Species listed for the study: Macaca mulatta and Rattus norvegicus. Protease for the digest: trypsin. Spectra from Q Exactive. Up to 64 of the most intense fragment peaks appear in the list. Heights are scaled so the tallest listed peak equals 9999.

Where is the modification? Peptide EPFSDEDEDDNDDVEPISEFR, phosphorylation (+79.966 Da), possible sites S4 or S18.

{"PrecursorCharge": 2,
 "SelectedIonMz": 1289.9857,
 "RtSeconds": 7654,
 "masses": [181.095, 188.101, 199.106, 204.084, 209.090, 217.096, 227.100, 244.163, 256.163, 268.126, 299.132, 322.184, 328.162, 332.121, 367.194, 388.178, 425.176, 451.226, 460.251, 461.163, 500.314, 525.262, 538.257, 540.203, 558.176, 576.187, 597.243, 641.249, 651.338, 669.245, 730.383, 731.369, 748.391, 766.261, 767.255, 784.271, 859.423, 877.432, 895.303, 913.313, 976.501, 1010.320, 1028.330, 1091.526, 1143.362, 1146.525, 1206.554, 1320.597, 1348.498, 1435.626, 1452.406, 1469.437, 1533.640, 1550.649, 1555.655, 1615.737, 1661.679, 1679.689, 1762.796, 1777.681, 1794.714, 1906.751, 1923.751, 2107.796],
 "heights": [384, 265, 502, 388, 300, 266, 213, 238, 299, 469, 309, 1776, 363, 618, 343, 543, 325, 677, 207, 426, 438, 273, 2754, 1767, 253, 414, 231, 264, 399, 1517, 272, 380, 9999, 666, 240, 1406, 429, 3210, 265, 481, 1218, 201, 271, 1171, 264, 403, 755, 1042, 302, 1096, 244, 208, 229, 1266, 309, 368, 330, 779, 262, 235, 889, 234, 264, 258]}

Assigned site S4: EPFS(+79.97)DEDEDDNDDVEPISEFR. When tested against y4 at 538.257, y6 at 748.391 and y7 at 877.432, the placement at S4 holds and the placement at S18 does not.

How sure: 99%
Ions assigned: 748.391 y6, 877.432 y7, 538.257 y4, 322.184 y2, 1550.649 y13, 976.501 y8, 1091.526 y9, 1435.626 y12, 1320.597 y11, 1794.714 y15, 1679.689 y14, 1206.554 y10, 451.226 y3, 199.106 a2, 859.423 y7-H2O, 651.338 y5, 731.369 y6-NH3, 1661.679 y14-H2O, 209.090 b2-H2O, 730.383 y6-H2O, 1923.751 y16, 2107.796 y18-H3PO4, 1777.681 y15-NH3, 227.100 b2